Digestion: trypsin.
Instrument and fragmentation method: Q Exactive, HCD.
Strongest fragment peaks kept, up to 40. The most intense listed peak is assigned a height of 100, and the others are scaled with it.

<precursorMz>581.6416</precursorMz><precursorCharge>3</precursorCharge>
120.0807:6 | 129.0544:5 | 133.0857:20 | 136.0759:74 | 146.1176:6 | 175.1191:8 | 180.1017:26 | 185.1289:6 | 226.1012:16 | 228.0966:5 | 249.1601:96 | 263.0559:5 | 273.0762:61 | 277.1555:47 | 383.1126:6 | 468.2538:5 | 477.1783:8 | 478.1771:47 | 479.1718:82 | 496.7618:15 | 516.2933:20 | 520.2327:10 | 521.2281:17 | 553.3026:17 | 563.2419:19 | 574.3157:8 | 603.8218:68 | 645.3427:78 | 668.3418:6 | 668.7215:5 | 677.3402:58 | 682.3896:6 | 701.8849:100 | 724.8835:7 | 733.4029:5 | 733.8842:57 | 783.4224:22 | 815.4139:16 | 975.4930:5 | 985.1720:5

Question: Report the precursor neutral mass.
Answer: Applying (m/z − 1.00728) × 3 yields 1741.903 Da.

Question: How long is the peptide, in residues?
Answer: It has 14 residues.

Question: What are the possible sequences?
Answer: LYIM(+15.99)TLGC(+57.02)LAPYRR [99%]

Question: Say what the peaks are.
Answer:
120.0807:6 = none | 129.0544:5 = none | 133.0857:20 = none | 136.0759:74 = immonium Y | 146.1176:6 = none | 175.1191:8 = y1 | 180.1017:26 = none | 185.1289:6 = internal-LA | 226.1012:16 = none | 228.0966:5 = none | 249.1601:96 = a2 | 263.0559:5 = none | 273.0762:61 = none | 277.1555:47 = b2 | 383.1126:6 = none | 468.2538:5 = y7^2 | 477.1783:8 = none | 478.1771:47 = none | 479.1718:82 = none | 496.7618:15 = y8^2 | 516.2933:20 = none | 520.2327:10 = none | 521.2281:17 = none | 553.3026:17 = y9^2 | 563.2419:19 = none | 574.3157:8 = y4-17 | 603.8218:68 = y10^2 | 645.3427:78 = y5-17 | 668.3418:6 = y11-18^2 | 668.7215:5 = none | 677.3402:58 = y11^2 | 682.3896:6 = none | 701.8849:100 = y12-64^2 | 724.8835:7 = y12-18^2 | 733.4029:5 = b6-18 | 733.8842:57 = y12^2 | 783.4224:22 = y13-64^2 | 815.4139:16 = y13^2 | 975.4930:5 = y8-17 | 985.1720:5 = none